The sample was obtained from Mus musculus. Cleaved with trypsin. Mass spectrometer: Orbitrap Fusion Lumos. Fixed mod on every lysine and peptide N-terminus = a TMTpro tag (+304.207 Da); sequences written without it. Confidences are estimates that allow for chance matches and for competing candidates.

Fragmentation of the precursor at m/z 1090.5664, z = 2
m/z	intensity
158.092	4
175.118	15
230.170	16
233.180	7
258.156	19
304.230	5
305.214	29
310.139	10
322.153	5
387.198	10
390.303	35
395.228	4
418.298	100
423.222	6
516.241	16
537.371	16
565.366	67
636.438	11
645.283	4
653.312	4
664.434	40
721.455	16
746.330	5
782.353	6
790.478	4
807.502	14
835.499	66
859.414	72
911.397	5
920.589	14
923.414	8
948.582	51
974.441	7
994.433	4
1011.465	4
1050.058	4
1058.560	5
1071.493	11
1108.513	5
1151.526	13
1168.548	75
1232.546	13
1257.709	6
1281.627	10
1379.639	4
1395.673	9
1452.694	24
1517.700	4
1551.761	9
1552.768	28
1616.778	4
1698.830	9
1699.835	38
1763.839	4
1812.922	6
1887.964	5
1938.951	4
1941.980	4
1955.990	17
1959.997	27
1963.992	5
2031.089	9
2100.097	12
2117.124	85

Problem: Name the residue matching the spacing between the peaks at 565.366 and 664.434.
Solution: A residue mass of 99.068, that of valine (V), matches the observed gap of 99.068.

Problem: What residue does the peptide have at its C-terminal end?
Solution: It is arginine (R).

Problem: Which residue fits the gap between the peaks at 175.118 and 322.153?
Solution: Gap of 147.035 observed, consistent with residue mass 147.035 for methionine (M) with oxidation.

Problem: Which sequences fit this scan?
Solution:
#1 LFVGNLPPDITEEEM[+15.9949]R: 99%

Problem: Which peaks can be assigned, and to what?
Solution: y1-NH3 at 158.092, y1 at 175.118, y2-CH4SO at 258.156, intact tag at 305.214, PPD internal at 310.139, y2 at 322.153, y3-CH4SO at 387.198, a1 at 390.303, b1 at 418.298, LPPD internal at 423.222, y4-CH4SO at 516.241, a2 at 537.371, b2 at 565.366, a3 at 636.438, y5-CH4SO at 645.283, PPDITE internal at 653.312, b3 at 664.434, b4 at 721.455, y6-CH4SO at 746.330, a5 at 807.502, b5 at 835.499, y7-CH4SO at 859.414, a6 at 920.589, y7 at 923.414, b6 at 948.582, y8-CH4SO at 974.441, precursor-CH4SO²⁺ at 1058.560, y9-CH4SO at 1071.493, y10-CH4SO at 1168.548, y10 at 1232.546, b9 at 1257.709, y11-CH4SO at 1281.627, y12-CH4SO at 1395.673, y13-CH4SO at 1452.694, y14-CH4SO at 1551.761, y15-CH4SO at 1698.830

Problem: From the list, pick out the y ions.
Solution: y1, y2, y7 and y10.